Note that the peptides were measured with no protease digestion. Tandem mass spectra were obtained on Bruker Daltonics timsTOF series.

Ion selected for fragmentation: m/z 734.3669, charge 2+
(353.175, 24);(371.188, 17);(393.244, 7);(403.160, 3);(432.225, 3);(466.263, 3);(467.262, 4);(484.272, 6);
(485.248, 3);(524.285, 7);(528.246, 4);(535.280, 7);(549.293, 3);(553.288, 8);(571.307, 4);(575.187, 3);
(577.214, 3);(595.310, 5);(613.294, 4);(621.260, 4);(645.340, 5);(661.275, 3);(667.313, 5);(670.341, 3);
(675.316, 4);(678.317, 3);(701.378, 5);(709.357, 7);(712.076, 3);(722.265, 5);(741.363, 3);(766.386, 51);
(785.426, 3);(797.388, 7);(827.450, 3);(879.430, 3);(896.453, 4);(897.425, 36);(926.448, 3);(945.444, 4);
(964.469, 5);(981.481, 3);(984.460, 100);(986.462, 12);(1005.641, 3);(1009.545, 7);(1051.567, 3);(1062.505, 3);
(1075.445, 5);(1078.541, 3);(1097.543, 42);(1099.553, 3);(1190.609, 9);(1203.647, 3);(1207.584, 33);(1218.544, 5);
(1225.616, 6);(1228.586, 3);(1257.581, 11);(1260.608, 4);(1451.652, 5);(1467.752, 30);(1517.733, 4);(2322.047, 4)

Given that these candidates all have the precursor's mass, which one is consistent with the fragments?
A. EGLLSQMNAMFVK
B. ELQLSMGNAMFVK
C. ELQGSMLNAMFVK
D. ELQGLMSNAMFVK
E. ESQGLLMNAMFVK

B

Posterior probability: 99%
Peak annotations:
* 393.244 = y3
* 524.285 = y4
* 595.310 = y5
* 709.357 = y6
* 766.386 = y7
* 897.425 = y8
* 984.460 = y9
* 1097.543 = y10
* 1225.616 = y11
* 613.294 = y11++
* 371.188 = b3
* 484.272 = b4
* 571.307 = b5
* 1207.584 = y11-H2O
* 353.175 = b3-H2O
* 466.263 = b4-H2O
* 553.288 = b5-H2O
* 741.363 = b7-H2O
* 926.448 = b9-H2O